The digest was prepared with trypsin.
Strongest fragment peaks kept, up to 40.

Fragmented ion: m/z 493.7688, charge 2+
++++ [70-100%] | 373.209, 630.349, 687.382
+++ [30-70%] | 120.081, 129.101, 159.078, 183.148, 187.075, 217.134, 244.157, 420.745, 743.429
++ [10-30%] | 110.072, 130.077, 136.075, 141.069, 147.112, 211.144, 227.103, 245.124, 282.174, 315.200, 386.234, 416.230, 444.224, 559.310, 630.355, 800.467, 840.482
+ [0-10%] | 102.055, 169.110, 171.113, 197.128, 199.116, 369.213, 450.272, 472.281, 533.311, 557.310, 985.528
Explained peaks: 687.38 [y7], 120.08 [imm(F)], 159.08 [a2], 129.10 [y1-H2O], 187.08 [b2], 147.11 [y1], 800.47 [y8], 630.36 [y6], 315.20 [y3], 386.23 [y4], 102.06 [imm(E)], 533.31 [y5], 369.21 [y4-NH3]
Best match: GEIGPFAAPK [near certain]
Modified residues: none
Molecular formula: C46H71N11O13
Theoretical neutral mass: 985.5233 Da
Mass error: -0.2 ppm
Intensity explained: 35%
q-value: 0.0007
Precursor neutral mass: 985.523 Da
Residues whose order the peaks leave open: G1-E2, A8-P9
Probably co-isolated: FPLASVPEK, 2+, precursor 494.28. Ions: 373.21 [y3], 559.31 [y5], 630.35 [y6], 743.43 [y7], 840.48 [y8]